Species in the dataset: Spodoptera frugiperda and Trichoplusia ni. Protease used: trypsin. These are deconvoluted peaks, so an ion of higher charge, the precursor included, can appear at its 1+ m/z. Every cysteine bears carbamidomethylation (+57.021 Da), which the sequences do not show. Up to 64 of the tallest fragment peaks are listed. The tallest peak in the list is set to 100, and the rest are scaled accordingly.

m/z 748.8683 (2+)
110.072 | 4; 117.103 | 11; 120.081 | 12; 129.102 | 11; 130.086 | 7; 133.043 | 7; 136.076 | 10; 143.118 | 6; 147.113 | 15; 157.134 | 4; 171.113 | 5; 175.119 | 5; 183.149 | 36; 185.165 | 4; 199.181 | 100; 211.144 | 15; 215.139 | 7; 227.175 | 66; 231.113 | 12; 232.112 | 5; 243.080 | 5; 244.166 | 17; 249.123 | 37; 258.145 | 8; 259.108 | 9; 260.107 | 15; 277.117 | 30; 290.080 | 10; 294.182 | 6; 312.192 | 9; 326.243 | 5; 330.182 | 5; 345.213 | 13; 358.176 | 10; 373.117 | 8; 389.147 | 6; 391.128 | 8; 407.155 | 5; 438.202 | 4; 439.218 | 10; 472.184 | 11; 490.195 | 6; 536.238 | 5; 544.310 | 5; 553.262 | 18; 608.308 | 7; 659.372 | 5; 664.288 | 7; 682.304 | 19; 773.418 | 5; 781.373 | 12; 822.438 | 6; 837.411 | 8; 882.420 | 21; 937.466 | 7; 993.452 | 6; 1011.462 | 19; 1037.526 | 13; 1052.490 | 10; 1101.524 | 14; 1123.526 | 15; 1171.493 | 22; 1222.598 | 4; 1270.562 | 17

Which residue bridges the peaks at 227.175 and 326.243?
Subtraction gives 99.068, which matches the residue mass of valine (V) (99.068).

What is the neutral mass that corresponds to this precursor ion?
1495.722 Da; that is (m/z − 1.00728) times 2.

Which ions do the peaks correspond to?
129.102 y1-H2O | 130.086 y1-NH3 | 133.043 imm(C(cam)) | 136.076 imm(Y) | 147.113 y1 | 199.181 a2 | 227.175 b2 | 232.112 internal-VC-CO | 258.145 y2-H2O | 260.107 internal-VC | 290.080 internal-CE | 326.243 b3 | 373.117 internal-CET-H2O | 389.147 internal-VCE | 391.128 internal-CET | 407.155 internal-ENY | 439.218 y3 | 490.195 internal-VCET | 536.238 y4-NH3 | 553.262 y4 | 664.288 y5-H2O | 682.304 y5 | 781.373 y6 | 882.420 y7 | 993.452 y8-H2O | 1011.462 y8 | 1171.493 y9 | 1270.562 y10

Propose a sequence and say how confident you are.
- LIVCETVENYEK (99%)

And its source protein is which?
SFRICE_005169 (SFRICE_005169, A0A2H1VSE6, Spodoptera frugiperda), residues 774 to 785; number of other genes with the same peptide: 1.

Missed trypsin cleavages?
None.

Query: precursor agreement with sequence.
The m/z calculates to 748.8687, so the error is -0.5 ppm.